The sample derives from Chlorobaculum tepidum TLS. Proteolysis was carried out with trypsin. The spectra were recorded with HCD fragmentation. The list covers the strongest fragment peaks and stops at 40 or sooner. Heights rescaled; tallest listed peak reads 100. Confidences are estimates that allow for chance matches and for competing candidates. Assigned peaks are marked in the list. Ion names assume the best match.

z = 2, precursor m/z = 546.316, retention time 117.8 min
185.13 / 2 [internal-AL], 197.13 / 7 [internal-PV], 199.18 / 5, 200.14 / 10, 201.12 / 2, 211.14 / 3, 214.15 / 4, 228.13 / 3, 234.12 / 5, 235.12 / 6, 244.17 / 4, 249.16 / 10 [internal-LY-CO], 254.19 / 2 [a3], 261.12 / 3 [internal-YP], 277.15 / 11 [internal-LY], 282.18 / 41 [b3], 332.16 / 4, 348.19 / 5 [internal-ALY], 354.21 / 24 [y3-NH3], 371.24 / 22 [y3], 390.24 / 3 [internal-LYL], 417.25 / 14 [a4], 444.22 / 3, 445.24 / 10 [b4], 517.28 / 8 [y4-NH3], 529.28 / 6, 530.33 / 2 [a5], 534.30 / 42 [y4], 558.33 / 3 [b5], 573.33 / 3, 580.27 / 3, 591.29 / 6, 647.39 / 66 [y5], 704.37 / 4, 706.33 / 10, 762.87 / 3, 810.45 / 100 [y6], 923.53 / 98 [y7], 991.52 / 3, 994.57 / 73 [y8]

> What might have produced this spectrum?
PALYLYPVR
How sure: secure, 99%

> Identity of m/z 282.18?
m/z 282.18 = b3; the first 3 residues (PAL), charge 1+.